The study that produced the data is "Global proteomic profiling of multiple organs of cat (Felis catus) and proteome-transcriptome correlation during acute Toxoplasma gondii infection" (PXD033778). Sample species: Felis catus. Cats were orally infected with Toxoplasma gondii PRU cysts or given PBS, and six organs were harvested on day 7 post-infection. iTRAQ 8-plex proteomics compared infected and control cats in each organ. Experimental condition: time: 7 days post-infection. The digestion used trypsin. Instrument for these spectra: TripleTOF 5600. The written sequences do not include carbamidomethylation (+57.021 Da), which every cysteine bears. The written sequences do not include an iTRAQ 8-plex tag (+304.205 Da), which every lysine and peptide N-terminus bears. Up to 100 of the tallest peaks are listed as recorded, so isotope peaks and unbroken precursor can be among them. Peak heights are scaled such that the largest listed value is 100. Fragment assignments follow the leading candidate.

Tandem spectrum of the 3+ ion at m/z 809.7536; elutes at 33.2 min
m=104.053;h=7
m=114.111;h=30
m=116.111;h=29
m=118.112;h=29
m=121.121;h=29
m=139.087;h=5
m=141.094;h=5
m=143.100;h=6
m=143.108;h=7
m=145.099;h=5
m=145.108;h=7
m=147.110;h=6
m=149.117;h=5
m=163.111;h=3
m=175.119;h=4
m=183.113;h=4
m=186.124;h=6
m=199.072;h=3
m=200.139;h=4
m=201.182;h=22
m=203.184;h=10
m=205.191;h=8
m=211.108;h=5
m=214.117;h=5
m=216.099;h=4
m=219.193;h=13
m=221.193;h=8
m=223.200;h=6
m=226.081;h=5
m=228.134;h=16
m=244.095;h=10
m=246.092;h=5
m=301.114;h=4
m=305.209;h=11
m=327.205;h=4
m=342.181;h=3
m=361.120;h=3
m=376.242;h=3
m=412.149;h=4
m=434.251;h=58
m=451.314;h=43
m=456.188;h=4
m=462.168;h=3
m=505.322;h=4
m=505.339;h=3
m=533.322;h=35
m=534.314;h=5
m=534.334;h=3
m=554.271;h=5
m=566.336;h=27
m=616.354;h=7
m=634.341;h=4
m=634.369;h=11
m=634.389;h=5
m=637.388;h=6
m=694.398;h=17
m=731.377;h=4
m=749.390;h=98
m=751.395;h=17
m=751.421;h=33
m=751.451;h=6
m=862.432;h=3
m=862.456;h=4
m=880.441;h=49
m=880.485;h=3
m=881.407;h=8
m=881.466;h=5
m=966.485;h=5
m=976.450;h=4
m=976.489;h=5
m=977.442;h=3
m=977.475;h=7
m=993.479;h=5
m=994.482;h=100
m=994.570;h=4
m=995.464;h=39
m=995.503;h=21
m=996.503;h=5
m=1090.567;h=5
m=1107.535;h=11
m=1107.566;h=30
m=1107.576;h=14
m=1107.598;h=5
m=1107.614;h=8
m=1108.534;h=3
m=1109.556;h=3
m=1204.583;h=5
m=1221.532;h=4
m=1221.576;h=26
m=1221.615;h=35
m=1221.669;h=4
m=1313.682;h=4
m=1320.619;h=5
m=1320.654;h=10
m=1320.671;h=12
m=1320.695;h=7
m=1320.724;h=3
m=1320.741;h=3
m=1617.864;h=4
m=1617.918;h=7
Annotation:
Imm-M 104.053
reporter 114.111
reporter 116.111
reporter 118.112
reporter 121.121
internal-NV-CO 186.124
internal-NL-CO 200.139
internal-NV 214.117
internal-NL 228.134
internal-MN 246.092
internal-NEG 301.114
whole tag 305.209
b1 434.251
y1 451.314
a2 505.322
b2 533.322
y2 566.336
b3-H2O 616.354
b3 634.369
y3 637.388
y4 694.398
b4-H2O 731.377
b4 749.390
y5 751.421
b5-H2O 862.432
y6-H2O 862.456
b5 880.441
y6 880.485
a6 966.485
b6-H2O 976.489
y7-NH3 977.475
b6 994.482
y8-NH3 1090.567
b7 1107.566
y8 1107.598
b8-NH3 1204.583
b8 1221.615
b9 1320.671
y10 1320.695
Matches:
1) EVTDMNLNVINEGGADK	0.99
Calculated monoisotopic mass: 2426.2573 Da
Precursor mass error: -7.5 ppm
Explained intensity: 65%
Cleavages seen: 15 of 16
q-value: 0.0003
Organism: Felis catus